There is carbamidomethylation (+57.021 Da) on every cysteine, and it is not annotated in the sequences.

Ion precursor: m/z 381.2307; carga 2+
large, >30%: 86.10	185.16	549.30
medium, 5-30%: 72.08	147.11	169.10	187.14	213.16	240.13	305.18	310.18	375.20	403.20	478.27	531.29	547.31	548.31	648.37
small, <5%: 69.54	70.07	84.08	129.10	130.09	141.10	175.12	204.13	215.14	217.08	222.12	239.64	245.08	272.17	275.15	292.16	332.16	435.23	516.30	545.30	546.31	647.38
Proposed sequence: LVAPAYK
How sure: 98%
Alternative assignments: -
Molecular formula: C37H60N8O9
Theoretical neutral mass: 760.4483 Da
Backbone bonds with an ion: 5 of 6
Precursor neutral mass: 760.447 Da
Order taken from the database: P4-A5
Fragment ions: {"P immonium": 70.07, "V immonium": 72.08, "K-NH3 immonium": 84.08, "L/I immonium": 86.10, "y1-H2O": 129.10, "y1-NH3": 130.09, "internal AP-CO": 141.10, "y1": 147.11, "internal AP": 169.10, "a2": 185.16, "b2": 213.16, "y4 2+": 239.64, "internal APA": 240.13, "y5 2+": 275.15, "y2-H2O": 292.16, "y2": 310.18, "internal PAY": 332.16, "internal APAY": 403.20, "y4": 478.27, "y5": 549.30, "y6": 648.37}

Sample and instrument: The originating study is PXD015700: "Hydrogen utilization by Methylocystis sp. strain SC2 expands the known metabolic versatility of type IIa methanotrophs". Species: Methylocystis hydrogenophila. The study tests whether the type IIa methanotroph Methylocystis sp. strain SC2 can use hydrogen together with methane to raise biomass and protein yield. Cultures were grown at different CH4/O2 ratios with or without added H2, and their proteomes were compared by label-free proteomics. Sample conditions: strain: SC2; material: cells. Peptides were produced with trypsin as the protease. Spectra from Q Exactive.